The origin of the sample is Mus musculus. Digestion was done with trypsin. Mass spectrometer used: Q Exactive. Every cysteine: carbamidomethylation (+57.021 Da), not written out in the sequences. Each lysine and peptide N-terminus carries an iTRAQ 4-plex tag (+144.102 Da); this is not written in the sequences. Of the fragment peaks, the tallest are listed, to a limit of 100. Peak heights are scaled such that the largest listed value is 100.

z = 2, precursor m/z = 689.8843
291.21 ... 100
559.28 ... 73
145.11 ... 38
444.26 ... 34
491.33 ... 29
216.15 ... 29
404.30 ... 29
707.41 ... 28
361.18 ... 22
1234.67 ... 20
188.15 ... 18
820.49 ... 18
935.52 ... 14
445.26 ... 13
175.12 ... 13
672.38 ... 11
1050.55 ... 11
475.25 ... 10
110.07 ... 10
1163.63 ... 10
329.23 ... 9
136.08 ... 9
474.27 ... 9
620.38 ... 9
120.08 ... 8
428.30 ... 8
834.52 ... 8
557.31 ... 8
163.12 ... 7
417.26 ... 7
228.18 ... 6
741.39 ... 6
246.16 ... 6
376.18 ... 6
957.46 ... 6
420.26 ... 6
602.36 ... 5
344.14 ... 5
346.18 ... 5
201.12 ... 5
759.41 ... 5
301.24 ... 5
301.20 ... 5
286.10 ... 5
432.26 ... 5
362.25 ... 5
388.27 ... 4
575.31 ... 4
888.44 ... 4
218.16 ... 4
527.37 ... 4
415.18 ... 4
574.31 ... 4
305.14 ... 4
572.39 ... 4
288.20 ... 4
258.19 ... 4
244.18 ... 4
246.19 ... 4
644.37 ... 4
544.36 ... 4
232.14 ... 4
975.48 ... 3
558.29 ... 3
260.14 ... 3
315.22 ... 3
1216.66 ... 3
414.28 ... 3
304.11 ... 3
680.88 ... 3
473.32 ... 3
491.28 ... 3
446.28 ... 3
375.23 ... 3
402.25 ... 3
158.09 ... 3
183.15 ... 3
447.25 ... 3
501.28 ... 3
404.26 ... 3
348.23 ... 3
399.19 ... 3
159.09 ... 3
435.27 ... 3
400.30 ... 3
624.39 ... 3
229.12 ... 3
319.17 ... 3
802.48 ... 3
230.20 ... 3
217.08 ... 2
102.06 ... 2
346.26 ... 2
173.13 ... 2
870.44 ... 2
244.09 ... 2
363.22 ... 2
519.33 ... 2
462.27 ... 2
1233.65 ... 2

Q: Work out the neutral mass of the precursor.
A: Evaluating 2 × (m/z − 1.00728) gives 1377.754 Da.

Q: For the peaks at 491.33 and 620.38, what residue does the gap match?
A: The gap amounts to 129.05; the matching residue is glutamate (E) at residue mass 129.04.

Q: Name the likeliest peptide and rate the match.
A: ALDDISESIK - 0.99

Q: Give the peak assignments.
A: imm E (102.06), whole tag (145.11), internal IS-CO (173.13), a1 (188.15), internal IS (201.12), b1 (216.15), internal SE (217.08), internal LD (229.12), internal SES-H2O (286.10), y1 (291.21), a2 (301.24), internal SES (304.11), b2 (329.23), internal LDD (344.14), y2 (404.30), b3 (444.26), y3-H2O (473.32), y3 (491.33), b4 (559.28), y4-H2O (602.36), y4 (620.38), prec-H2O(2+) (680.88), y5 (707.41), b6-H2O (741.39), b6 (759.41), y6-H2O (802.48), y6 (820.49), b7-H2O (870.44), b7 (888.44), y7 (935.52), b8-H2O (957.46), b8 (975.48), y8 (1050.55), y9 (1163.63)

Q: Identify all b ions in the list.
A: b1, b2, b3, b4, b6, b7 and b8.